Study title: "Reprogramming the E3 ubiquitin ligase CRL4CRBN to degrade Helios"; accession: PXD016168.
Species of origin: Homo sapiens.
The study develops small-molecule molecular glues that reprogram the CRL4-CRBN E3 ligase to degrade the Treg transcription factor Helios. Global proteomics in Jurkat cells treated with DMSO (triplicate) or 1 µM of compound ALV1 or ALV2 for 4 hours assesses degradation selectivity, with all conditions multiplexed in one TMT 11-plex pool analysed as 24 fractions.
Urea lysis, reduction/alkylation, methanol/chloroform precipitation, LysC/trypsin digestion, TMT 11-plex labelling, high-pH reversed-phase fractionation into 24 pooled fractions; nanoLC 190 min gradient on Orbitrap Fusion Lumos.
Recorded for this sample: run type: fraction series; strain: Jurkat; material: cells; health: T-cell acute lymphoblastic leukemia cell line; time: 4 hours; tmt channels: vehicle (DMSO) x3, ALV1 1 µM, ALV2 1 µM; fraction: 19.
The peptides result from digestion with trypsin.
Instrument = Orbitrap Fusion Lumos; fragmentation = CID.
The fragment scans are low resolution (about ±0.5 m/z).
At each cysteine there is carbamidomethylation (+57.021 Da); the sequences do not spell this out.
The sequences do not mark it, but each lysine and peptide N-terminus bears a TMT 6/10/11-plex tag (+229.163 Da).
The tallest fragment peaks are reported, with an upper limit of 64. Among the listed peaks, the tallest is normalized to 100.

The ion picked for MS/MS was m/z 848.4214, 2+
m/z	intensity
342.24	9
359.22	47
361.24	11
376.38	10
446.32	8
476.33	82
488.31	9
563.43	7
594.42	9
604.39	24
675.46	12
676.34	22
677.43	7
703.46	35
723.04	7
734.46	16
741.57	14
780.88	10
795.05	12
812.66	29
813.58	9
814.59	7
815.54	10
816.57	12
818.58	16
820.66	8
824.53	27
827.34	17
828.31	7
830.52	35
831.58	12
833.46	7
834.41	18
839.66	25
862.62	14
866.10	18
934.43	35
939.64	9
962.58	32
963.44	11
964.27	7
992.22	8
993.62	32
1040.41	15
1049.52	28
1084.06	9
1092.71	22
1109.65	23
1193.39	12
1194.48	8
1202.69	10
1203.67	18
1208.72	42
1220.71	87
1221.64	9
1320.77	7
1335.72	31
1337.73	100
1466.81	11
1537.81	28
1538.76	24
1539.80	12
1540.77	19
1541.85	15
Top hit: MDQVMQFVEPSR
Probability correct: 99%
Elemental formula: C70[13C]4H119N18[15N]O22S2
Share of listed intensity explained: 57%
Backbone bonds with an ion: 9 of 11
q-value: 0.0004
Source protein: Protein transport protein Sec61 subunit gamma (SEC61G, P60059)
Species: Homo sapiens
Measured neutral mass: 1694.828 Da
Order not fixed by the main ion series: P10-R12
What each peak is: 1337.73 is b9; 1220.71 is y10; 476.33 is b2; 359.22 is y3; 1208.72 is b8; 703.46 is b4; 962.58 is b6; 993.62 is y8; 1335.72 is y11; 839.66 is precursor-H2O^2; 604.39 is b3; 1109.65 is b7; 1092.71 is y9; 1203.67 is y10-NH3; 834.41 is b5; 734.46 is y6; 862.62 is y7; 675.46 is a4; 816.57 is b5-H2O; 963.44 is b6 iso1; 361.24 is b1; 1202.69 is y10-H2O; 1221.64 is y10 iso1; 488.31 is y4; 342.24 is y3-NH3; 1320.77 is b9-NH3